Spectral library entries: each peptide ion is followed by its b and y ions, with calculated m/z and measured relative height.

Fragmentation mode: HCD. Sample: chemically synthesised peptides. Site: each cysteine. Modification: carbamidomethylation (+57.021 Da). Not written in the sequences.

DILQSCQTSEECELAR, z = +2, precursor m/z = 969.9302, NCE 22
(175.119 : 19) = y_1
(229.118 : 34) = b_2
(246.156 : 32) = y_2
(342.202 : 29) = b_3
(470.261 : 29) = b_4
(488.283 : 8) = y_4
(557.293 : 20) = b_5
(648.313 : 24) = y_5
(717.324 : 6) = b_6
(777.356 : 23) = y_6
(799.333 : 75) = y_13²⁺
(845.382 : 13) = b_7
(855.875 : 100) = y_14²⁺
(906.399 : 21) = y_7
(946.430 : 17) = b_8
(993.431 : 48) = y_8
(1033.462 : 5) = b_9
(1094.478 : 33) = y_9
(1162.505 : 6) = b_10
(1222.537 : 30) = y_10
(1291.547 : 8) = b_11
(1382.568 : 36) = y_11
(1469.599 : 86) = y_12
(1597.658 : 18) = y_13
(1764.741 : 7) = b_15

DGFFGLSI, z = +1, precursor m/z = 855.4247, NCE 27
(132.102 : 1) = y_1
(173.056 : 2) = b_2
(219.134 : 34) = y_2
(320.124 : 85) = b_3
(332.218 : 7) = y_3
(389.239 : 7) = y_4
(467.193 : 27) = b_4
(524.214 : 100) = b_5
(536.308 : 29) = y_5
(637.298 : 60) = b_6
(683.376 : 5) = y_6
(724.330 : 27) = b_7
(740.398 : 2) = y_7

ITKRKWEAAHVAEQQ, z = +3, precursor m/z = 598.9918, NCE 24
(147.076 : 51) = y_1
(215.139 : 1) = b_2
(275.135 : 9) = y_2
(314.219 : 1) = b_5²⁺
(404.178 : 2) = y_3
(407.258 : 2) = b_6²⁺
(471.780 : 4) = b_7²⁺
(475.215 : 3) = y_4
(507.298 : 2) = b_8²⁺
(542.817 : 2) = b_9²⁺
(574.283 : 2) = y_5
(584.773 : 1) = y_10²⁺
(611.346 : 14) = b_10²⁺
(627.430 : 1) = b_5
(660.880 : 22) = b_11²⁺
(696.399 : 25) = b_12²⁺
(711.342 : 1) = y_6
(726.871 : 1) = y_12²⁺
(760.920 : 50) = b_13²⁺
(790.918 : 3) = y_13²⁺
(824.950 : 100) = b_14²⁺
(841.442 : 2) = y_14²⁺
(853.416 : 1) = y_8
(1084.626 : 1) = b_9

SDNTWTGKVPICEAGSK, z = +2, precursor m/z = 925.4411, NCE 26
(147.113 : 19) = y_1
(234.145 : 22) = y_2
(291.166 : 20) = y_3
(651.277 : 28) = y_6
(716.866 : 18) = y_13²⁺
(824.412 : 50) = y_15²⁺
(852.388 : 18) = b_16²⁺
(861.413 : 100) = y_8
(960.482 : 25) = y_9
(989.469 : 58) = b_9
(1145.598 : 36) = y_11
(1246.646 : 42) = y_12
(1432.725 : 15) = y_13
(1559.716 : 16) = b_14

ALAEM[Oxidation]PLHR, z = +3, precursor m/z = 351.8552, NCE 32
(156.593 : 1) = y_2²⁺
(175.119 : 38) = y_1
(185.128 : 13) = b_2
(213.135 : 1) = y_3²⁺
(256.166 : 1) = b_3
(261.661 : 12) = y_4²⁺
(312.178 : 21) = y_2
(335.179 : 5) = y_5²⁺
(385.208 : 3) = b_4
(399.700 : 1) = y_6²⁺
(425.262 : 11) = y_3
(522.315 : 100) = y_4
(669.350 : 8) = y_5
(798.393 : 2) = y_6
(869.430 : 1) = y_7

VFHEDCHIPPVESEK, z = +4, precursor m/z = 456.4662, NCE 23
(147.113 : 7) = y_1
(276.155 : 2) = y_2
(344.679 : 1) = y_6²⁺
(346.820 : 5) = b_8³⁺
(363.187 : 26) = y_3
(379.171 : 20) = b_9³⁺
(384.203 : 3) = b_3
(393.206 : 13) = y_7²⁺
(411.522 : 2) = b_10³⁺
(463.185 : 17) = b_7²⁺
(492.230 : 69) = y_4
(519.727 : 69) = b_8²⁺
(526.240 : 2) = y_13³⁺
(568.253 : 100) = b_9²⁺
(575.263 : 5) = y_14³⁺
(591.298 : 11) = y_5
(616.779 : 9) = b_10²⁺
(628.273 : 2) = b_5
(666.314 : 15) = b_11²⁺
(688.351 : 5) = y_6
(720.327 : 1) = y_12²⁺
(785.404 : 7) = y_7
(925.362 : 3) = b_7
(1038.446 : 9) = b_8

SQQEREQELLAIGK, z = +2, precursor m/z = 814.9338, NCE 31
(147.113 : 22) = y_1
(204.134 : 100) = y_2
(216.098 : 8) = b_2
(317.218 : 58) = y_3
(344.156 : 2) = b_3
(388.255 : 48) = y_4
(443.704 : 4) = b_7²⁺
(473.199 : 2) = b_4
(501.340 : 14) = y_5
(508.226 : 52) = b_8²⁺
(564.768 : 74) = b_9²⁺
(578.838 : 4) = y_10²⁺
(614.424 : 8) = y_6
(621.310 : 38) = b_10²⁺
(629.300 : 6) = b_5
(656.828 : 35) = b_11²⁺
(707.388 : 4) = y_12²⁺
(713.370 : 1) = b_12²⁺
(741.881 : 1) = b_13²⁺
(743.466 : 3) = y_7
(758.343 : 6) = b_6
(771.418 : 1) = y_13²⁺
(871.525 : 1) = y_8
(886.401 : 7) = b_7
(1000.567 : 2) = y_9
(1015.444 : 33) = b_8
(1128.528 : 42) = b_9
(1156.668 : 3) = y_10
(1241.612 : 42) = b_10
(1312.649 : 86) = b_11
(1413.770 : 2) = y_12
(1425.733 : 47) = b_12
(1482.755 : 15) = b_13

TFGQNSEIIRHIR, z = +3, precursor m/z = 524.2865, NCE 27
(175.119 : 1) = y_1
(249.123 : 8) = b_2
(306.145 : 1) = b_3
(404.269 : 1) = y_6²⁺
(425.262 : 1) = y_3
(434.203 : 1) = b_4
(468.791 : 1) = y_7²⁺
(512.307 : 2) = y_8²⁺
(569.328 : 8) = y_9²⁺
(633.357 : 6) = y_10²⁺
(635.278 : 1) = b_6
(661.868 : 100) = y_11²⁺
(735.402 : 6) = y_12²⁺

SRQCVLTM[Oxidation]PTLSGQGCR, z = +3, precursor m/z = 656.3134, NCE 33
(175.119 : 48) = y_1
(392.171 : 9) = y_3
(423.219 : 15) = b_7²⁺
(488.237 : 21) = y_9²⁺
(520.230 : 9) = y_4
(532.230 : 17) = b_4
(577.251 : 38) = y_5
(631.298 : 35) = b_5
(664.283 : 84) = y_6
(744.382 : 39) = b_6
(777.367 : 56) = y_7
(845.430 : 36) = b_7
(878.415 : 32) = y_8
(975.468 : 100) = y_9
(992.465 : 37) = b_8

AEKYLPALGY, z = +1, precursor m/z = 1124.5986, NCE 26
(182.081 : 1) = y_1
(239.103 : 1) = y_2
(329.182 : 5) = b_3
(352.187 : 5) = y_3
(423.224 : 1) = y_4
(492.245 : 16) = b_4
(520.277 : 100) = y_5
(605.329 : 60) = b_5
(633.361 : 21) = y_6
(702.382 : 6) = b_6
(773.419 : 17) = b_7
(796.424 : 3) = y_7
(886.503 : 53) = b_8
(924.519 : 7) = y_8
(943.525 : 15) = b_9
(1053.562 : 1) = y_9

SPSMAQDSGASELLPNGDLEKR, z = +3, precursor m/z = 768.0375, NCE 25
(175.119 : 3) = y_1
(185.092 : 10) = b_2
(272.124 : 9) = b_3
(303.214 : 4) = y_2
(403.165 : 7) = b_4
(464.746 : 61) = y_8²⁺
(474.202 : 11) = b_5
(521.288 : 10) = y_9²⁺
(545.341 : 4) = y_4
(577.830 : 3) = y_10²⁺
(602.260 : 6) = b_6
(685.867 : 2) = y_12²⁺
(717.287 : 2) = b_7
(717.389 : 2) = y_6
(721.386 : 2) = y_13²⁺
(749.897 : 4) = y_14²⁺
(793.413 : 9) = y_15²⁺
(804.319 : 3) = b_8
(831.432 : 3) = y_7
(850.926 : 18) = y_16²⁺
(914.955 : 21) = y_17²⁺
(928.485 : 100) = y_8
(932.378 : 6) = b_10
(950.474 : 40) = y_18²⁺
(1015.994 : 10) = y_19²⁺
(1019.410 : 3) = b_11
(1041.569 : 10) = y_9
(1059.510 : 22) = y_20²⁺
(1148.452 : 20) = b_12
(1154.653 : 3) = y_10
(1261.536 : 13) = b_13
(1374.621 : 7) = b_14

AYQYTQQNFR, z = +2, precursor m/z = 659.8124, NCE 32
(175.119 : 14) = y_1
(235.108 : 34) = b_2
(322.187 : 11) = y_2
(346.677 : 1) = y_5²⁺
(363.166 : 29) = b_3
(397.201 : 3) = y_6²⁺
(436.230 : 18) = y_3
(478.733 : 1) = y_7²⁺
(526.230 : 5) = b_4
(542.762 : 1) = y_8²⁺
(564.289 : 30) = y_4
(624.294 : 1) = y_9²⁺
(627.277 : 1) = b_5
(692.347 : 34) = y_5
(793.395 : 78) = y_6
(956.458 : 100) = y_7
(1084.517 : 35) = y_8